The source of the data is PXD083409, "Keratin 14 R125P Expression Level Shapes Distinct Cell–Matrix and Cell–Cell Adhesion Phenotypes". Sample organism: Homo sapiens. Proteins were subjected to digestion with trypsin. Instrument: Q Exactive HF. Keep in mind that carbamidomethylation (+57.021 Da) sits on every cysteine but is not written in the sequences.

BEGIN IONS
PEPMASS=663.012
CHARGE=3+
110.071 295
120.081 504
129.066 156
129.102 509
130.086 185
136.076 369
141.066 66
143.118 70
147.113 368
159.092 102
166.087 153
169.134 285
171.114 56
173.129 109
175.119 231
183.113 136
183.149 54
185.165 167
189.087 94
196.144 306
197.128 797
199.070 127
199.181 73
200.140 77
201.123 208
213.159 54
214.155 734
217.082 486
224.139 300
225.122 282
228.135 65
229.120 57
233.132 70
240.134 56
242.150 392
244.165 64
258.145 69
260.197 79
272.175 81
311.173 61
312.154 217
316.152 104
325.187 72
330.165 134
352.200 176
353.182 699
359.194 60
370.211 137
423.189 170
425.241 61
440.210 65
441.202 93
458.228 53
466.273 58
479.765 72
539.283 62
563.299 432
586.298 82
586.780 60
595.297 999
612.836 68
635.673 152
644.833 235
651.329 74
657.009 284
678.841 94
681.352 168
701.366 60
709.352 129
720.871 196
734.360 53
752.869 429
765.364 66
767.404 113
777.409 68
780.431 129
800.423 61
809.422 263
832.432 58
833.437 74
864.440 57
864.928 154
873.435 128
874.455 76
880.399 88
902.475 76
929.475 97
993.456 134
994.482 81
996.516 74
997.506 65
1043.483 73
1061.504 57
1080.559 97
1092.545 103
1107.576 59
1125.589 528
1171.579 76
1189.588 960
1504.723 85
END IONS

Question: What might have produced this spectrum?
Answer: QLQLSEVPVLDRADM[Oxidation]EK 99%

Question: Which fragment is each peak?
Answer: 129.102 -> y1-H2O; 130.086 -> y1-NH3; 147.113 -> y1; 169.134 -> internal VP-CO; 173.129 -> internal LS-CO; 183.113 -> internal LS-H2O; 185.165 -> internal VL-CO; 189.087 -> internal SE-CO; 197.128 -> internal VP; 199.070 -> internal SE-H2O; 201.123 -> internal LS; 213.159 -> internal VL; 214.155 -> a2; 217.082 -> internal SE; 224.139 -> b2-H2O; 225.122 -> b2-NH3; 229.120 -> internal EV; 242.150 -> b2; 258.145 -> y2-H2O; 312.154 -> internal LSE-H2O; 316.152 -> internal SEV; 330.165 -> internal LSE; 352.200 -> b3-H2O; 353.182 -> b3-NH3; 359.194 -> y3-CH4SO; 370.211 -> b3; 423.189 -> y3; 425.241 -> internal EVPV; 458.228 -> internal QLSE; 466.273 -> b4-NH3; 563.299 -> y10-CH4SO 2+; 586.298 -> y10-H2O 2+; 586.780 -> y10-NH3 2+; 595.297 -> y10 2+; 612.836 -> y11-CH4SO 2+; 644.833 -> y11 2+; 657.009 -> parent-H2O 3+; 681.352 -> b6-H2O; 709.352 -> y12 2+; 720.871 -> y13-CH4SO 2+; 752.869 -> y13 2+; 765.364 -> y6; 777.409 -> y14-CH4SO 2+; 780.431 -> b7-H2O; 809.422 -> y14 2+; 864.440 -> y15-H2O 2+; 864.928 -> y15-NH3 2+; 873.435 -> y15 2+; 880.399 -> y7; 929.475 -> y8-CH4SO; 993.456 -> y8; 1092.545 -> y9; 1125.589 -> y10-CH4SO; 1171.579 -> y10-H2O; 1189.588 -> y10; 1504.723 -> y13

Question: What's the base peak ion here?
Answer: The identity of the m/z 595.297 peak is y10 2+: the last 10 residues (PVLDRADMEK), charge 2+.

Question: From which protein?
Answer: Left-right determination factor 2 (LEFTY2, O00292), residues 34 to 50.